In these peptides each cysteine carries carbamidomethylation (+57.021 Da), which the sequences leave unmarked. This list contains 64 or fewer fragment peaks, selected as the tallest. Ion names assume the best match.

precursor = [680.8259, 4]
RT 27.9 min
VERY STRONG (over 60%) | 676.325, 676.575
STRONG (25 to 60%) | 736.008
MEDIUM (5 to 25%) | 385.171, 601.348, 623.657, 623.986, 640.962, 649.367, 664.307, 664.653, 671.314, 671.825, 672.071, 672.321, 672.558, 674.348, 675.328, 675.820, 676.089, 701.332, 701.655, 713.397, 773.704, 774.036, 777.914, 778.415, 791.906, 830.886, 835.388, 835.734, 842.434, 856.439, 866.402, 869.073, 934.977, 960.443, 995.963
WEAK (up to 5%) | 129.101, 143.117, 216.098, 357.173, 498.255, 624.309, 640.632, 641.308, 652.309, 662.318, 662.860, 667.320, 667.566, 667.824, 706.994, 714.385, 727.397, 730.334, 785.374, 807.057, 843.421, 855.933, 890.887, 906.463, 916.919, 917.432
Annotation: 830.886 = y14^2 | 866.402 = y15^2 +A | 916.919 = y16^2 +T | 960.443 = y17^2 +S | 640.632 = y17^3 | 995.963 = y18^2 +A | 664.307 = y18^3 | 706.994 = y19^3 +Q | 736.008 = y20^3 +S | 773.704 = y21^3 +L | 835.734 = y23^3 +SV | 216.098 = b2 +QS | 385.171 = b4-17 | 498.255 = b5-17 | 676.325 = p-18^4 | 676.575 = p-17^4 | 640.962 = y17^3 13C | 774.036 = y21^3 13C
Leading candidate: QSSVLSQASTAGGDHEEYSNREVIR
Match confidence: 90%
Formula: C111H178N36O44
Monoisotopic mass: 2719.2798 Da
Precursor mass error: -1.9 ppm
Intensity explained: 53%

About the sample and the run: Recorded for this sample: run type: standard. The spectra were recorded with HCD fragmentation. Material: synthetic peptides.